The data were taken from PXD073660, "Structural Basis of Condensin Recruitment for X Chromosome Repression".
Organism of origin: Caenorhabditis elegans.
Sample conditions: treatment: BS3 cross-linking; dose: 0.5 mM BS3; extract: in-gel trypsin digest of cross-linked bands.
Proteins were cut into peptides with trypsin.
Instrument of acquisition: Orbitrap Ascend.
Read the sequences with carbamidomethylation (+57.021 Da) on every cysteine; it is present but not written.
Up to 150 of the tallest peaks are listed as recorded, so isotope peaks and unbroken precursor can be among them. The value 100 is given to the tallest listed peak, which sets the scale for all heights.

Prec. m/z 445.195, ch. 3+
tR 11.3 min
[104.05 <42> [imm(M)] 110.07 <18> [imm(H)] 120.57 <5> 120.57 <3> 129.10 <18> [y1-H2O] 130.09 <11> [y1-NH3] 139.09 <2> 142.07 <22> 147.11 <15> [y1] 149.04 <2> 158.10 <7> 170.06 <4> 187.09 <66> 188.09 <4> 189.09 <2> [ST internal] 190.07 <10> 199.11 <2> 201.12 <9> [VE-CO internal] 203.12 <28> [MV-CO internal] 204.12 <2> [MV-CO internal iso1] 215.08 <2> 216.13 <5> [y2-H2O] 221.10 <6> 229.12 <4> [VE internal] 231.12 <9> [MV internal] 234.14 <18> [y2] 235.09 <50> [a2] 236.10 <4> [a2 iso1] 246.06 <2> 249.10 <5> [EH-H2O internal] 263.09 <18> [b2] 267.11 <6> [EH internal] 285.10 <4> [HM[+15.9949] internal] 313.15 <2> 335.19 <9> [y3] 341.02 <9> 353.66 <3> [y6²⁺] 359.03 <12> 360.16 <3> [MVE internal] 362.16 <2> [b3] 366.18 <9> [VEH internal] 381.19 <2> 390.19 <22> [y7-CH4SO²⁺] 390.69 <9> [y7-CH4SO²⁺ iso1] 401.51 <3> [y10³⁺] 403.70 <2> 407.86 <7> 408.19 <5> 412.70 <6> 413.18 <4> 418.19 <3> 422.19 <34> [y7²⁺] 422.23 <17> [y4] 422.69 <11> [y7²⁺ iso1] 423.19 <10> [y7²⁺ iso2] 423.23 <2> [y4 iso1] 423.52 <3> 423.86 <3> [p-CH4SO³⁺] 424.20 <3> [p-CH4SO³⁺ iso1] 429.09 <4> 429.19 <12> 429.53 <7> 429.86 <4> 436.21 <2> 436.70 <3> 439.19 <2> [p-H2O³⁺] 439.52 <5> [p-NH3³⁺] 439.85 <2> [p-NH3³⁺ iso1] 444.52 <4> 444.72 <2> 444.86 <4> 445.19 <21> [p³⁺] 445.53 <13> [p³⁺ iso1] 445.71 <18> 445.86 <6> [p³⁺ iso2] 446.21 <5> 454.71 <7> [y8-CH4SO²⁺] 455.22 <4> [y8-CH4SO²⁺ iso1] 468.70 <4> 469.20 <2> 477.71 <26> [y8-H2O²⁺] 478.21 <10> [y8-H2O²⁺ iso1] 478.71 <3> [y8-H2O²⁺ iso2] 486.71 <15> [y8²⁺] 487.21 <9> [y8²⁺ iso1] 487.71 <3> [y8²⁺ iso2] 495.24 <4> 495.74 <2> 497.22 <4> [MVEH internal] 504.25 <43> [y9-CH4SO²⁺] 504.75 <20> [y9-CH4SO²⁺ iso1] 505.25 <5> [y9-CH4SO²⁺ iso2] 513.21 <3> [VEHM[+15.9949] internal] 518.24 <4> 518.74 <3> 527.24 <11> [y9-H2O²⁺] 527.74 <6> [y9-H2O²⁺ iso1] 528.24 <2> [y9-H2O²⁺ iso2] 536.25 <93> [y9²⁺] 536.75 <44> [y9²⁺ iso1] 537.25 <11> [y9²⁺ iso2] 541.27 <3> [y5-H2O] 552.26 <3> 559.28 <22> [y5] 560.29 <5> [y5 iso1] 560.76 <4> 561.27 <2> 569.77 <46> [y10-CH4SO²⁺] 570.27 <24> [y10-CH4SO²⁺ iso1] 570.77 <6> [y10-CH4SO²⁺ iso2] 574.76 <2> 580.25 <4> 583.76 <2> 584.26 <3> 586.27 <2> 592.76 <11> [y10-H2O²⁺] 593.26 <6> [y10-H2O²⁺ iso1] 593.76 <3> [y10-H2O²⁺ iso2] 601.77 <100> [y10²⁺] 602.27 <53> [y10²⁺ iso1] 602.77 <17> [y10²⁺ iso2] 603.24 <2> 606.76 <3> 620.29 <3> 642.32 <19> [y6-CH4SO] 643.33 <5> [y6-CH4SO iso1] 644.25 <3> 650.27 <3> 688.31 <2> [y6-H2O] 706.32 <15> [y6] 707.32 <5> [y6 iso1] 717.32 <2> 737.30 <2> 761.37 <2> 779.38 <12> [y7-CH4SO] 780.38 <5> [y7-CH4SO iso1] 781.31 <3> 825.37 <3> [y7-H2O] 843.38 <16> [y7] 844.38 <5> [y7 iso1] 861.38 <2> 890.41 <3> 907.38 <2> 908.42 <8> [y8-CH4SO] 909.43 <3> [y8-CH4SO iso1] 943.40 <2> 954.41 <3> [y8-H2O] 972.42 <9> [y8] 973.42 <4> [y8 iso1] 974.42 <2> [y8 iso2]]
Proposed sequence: MMVEHM[+15.9949]HSTSK
Assignment confidence: very high
Formula: C53H88N16O18S3
Protein's organism: Caenorhabditis elegans
Neutral mass: 1332.563 Da
Order taken from the database: none